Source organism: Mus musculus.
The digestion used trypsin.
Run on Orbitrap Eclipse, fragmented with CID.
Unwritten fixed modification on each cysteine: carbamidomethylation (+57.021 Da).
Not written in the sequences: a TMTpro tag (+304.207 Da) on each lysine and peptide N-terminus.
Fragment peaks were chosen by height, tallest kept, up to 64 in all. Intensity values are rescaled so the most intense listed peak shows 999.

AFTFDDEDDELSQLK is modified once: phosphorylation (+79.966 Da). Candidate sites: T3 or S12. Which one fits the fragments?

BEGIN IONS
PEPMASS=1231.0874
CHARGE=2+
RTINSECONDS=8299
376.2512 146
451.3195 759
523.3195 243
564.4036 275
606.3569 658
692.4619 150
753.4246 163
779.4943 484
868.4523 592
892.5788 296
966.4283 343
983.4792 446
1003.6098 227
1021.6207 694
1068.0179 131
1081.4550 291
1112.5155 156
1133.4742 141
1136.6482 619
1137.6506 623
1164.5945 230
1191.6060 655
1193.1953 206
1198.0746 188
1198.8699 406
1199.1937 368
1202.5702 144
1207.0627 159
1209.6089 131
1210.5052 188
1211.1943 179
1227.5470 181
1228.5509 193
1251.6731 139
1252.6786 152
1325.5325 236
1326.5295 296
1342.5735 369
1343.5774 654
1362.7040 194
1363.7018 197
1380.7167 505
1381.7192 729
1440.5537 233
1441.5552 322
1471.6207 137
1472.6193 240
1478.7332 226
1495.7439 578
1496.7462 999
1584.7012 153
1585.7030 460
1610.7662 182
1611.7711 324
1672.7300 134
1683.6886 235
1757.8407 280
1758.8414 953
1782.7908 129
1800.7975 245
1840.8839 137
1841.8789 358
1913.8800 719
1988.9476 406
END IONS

T3 bears the modification, and the peptide is AFT[Phospho]FDDEDDELSQLK. A fit to y6 at 1021.6207, y7 at 1136.6482 and y10 at 1495.7439 is obtained with T3 and not with S12.

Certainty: 0.99
Assigned peaks:
451.3195: y1
564.4036: y2
692.4619: y3
779.4943: y4
892.5788: y5
1021.6207: y6
1136.6482: y7
1251.6731: y8
1380.7167: y9
1495.7439: y10
1610.7662: y11
1757.8407: y12
376.2512: b1
523.3195: b2
966.4283: b5
1081.4550: b6
1210.5052: b7
1325.5325: b8
1440.5537: b9
1003.6098: y6-H2O
1362.7040: y9-H2O
1363.7018: y9-NH3
1840.8839: y13-H3PO4
606.3569: b3-H3PO4
753.4246: b4-H3PO4
868.4523: b5-H3PO4
983.4792: b6-H3PO4
1112.5155: b7-H3PO4
1227.5470: b8-H3PO4
1342.5735: b9-H3PO4
1471.6207: b10-H3PO4
1584.7012: b11-H3PO4
1137.6506: y7 iso1
1228.5509: b8-H3PO4 iso1
1252.6786: y8 iso1
1326.5295: b8 iso1
1381.7192: y9 iso1
1441.5552: b9 iso1
1472.6193: b10-H3PO4 iso1
1496.7462: y10 iso1
1611.7711: y11 iso1